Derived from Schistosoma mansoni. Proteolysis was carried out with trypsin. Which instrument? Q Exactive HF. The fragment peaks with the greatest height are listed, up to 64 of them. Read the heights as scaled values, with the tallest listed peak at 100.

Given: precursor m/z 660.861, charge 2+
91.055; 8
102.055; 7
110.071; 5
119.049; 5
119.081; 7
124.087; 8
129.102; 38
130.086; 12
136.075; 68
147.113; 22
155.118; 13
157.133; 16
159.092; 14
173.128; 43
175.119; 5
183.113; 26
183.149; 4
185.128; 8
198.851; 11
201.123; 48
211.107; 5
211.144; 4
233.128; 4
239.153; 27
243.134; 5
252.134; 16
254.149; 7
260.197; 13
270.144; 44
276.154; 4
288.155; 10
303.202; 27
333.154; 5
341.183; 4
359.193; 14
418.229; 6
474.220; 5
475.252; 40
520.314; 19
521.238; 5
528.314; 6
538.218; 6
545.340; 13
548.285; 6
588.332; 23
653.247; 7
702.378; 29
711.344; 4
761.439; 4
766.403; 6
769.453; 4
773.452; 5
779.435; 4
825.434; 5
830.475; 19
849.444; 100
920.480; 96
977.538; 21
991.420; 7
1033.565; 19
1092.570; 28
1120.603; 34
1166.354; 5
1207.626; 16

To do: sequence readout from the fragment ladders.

For precursor m/z 660.861 and charge 2+: neutral mass 1319.707 Da.

y fragments, read from the C-terminus, starting with one water and one proton (19.018):
y1 147.113: +128.095 = K
y 303.202: +156.089 = a gap that fits R, or G + V (order open)
y 418.229: +115.027 = D
y 475.252: +57.023 = G
y 588.332: +113.080 = L/I
y 702.378: +114.046 = N
y 849.444: +147.066 = F
y 920.480: +71.036 = A
y 1033.565: +113.085 = L/I
y 1120.603: +87.038 = S
y 1207.626: +87.023 = S
Spacing between the final y ion and MH+: 113.09 = L/I

b ions: N-terminus first, starting mass one proton (1.007):
b2 201.123: +200.116 = a gap that fits L/I + S, or T + V (order open)
b3 288.155: +87.032 = S

From these steps alone: LSSLAFNLGD<gap 156.089>K. L stands for leucine or isoleucine, which have the same mass.

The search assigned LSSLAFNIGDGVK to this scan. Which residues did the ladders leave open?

GV weighs 156.090, for the gap of 156.089.
Total: 1319.709 Da calculated, 1319.707 Da from the precursor.

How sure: 99%
Explained peaks: y1-H2O 129.102; y1-NH3 130.086; y1 147.113; internal LA-CO 157.133; a2 173.128; b2-H2O 183.113; internal LA 185.128; b2 201.123; b3-H2O 270.144; b3 288.155; y3 303.202; internal AFN 333.154; internal SSLA 359.193; y4 418.229; y5 475.252; y6 588.332; y7 702.378; y8 849.444; y9 920.480; y10 1033.565; y11 1120.603; y12 1207.626
Probably co-isolated: TQDFGIDVAISR (2+), giving y1 175.119; y5 545.340; y7 773.452; y8 830.475; y9 977.538; y10 1092.570